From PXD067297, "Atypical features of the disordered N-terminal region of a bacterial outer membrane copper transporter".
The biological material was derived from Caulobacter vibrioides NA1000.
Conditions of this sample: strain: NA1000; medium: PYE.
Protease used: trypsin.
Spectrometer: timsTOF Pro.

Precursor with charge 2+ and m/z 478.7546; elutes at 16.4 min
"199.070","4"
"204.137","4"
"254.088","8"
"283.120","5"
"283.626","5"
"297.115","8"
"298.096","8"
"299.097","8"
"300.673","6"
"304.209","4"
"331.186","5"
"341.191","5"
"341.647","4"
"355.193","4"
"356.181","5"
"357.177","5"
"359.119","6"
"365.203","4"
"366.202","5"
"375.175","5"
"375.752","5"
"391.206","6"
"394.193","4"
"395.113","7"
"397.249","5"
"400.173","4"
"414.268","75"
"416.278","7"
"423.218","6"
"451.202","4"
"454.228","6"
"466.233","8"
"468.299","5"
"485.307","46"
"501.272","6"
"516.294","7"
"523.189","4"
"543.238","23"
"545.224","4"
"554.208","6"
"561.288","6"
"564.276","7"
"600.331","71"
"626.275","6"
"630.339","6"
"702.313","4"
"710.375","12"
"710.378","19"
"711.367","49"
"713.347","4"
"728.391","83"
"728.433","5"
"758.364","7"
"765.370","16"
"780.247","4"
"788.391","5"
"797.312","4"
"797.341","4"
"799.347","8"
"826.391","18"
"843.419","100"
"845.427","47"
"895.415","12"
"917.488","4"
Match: LDQDAPVAK
ID confidence: confident, 99%
Molecular formula: C41H69N11O15
Theoretical neutral mass: 955.4975 Da
Precursor mass error: -2.9 ppm
Matched intensity: 60%
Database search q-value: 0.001
From protein: NAD(P)H dehydrogenase (quinone) (CCNA_00833, B8H1H5)
Position in protein: 54-62
Organism: Caulobacter vibrioides
Observed mass: 955.495 Da
Order not shown by the fragments: P6-K9
Fragment matches: 300.673 y6^2 | 356.181 y7-17^2 | 357.177 b3 | 359.119 int(DQD) | 397.249 y4-17 | 414.268 y4 | 485.307 y5 | 543.238 b5 | 600.331 y6 | 710.378 y7-18 | 711.367 y7-17 | 728.391 y7 | 826.391 y8-17 | 843.419 y8